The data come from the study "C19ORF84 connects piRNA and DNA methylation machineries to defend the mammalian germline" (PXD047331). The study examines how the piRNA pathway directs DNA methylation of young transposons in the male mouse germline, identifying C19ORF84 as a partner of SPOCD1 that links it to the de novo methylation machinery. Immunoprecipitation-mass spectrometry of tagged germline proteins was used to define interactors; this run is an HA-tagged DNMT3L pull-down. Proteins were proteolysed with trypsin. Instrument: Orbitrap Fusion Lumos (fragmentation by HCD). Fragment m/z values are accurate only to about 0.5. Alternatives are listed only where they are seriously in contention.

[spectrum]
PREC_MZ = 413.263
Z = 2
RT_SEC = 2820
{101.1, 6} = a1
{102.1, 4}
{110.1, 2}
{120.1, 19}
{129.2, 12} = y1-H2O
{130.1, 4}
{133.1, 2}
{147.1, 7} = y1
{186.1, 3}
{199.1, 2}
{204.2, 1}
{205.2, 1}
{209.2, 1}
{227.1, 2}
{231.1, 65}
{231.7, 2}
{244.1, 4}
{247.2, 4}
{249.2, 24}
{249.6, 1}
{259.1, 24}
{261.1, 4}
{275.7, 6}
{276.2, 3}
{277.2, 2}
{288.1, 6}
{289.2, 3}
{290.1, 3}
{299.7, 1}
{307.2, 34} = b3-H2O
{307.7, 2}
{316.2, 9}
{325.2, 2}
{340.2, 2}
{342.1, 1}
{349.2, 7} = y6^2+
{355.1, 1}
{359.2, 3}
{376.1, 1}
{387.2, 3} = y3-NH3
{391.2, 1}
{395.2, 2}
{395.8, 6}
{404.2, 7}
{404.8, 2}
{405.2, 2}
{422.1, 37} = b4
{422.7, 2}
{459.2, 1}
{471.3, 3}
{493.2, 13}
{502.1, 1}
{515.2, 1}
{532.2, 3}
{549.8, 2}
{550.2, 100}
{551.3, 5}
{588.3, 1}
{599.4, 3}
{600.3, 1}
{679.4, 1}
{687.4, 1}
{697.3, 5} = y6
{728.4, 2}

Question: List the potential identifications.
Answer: {"KPVPEKK": "98%"}

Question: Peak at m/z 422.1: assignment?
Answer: The signal at m/z 422.1 is annotated b4: the first 4 residues (KPVP), charge 1+.

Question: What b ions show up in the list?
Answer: b4.

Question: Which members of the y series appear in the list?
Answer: y1 and y6.

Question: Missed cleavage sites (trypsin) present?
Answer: Yes, 1: after K6.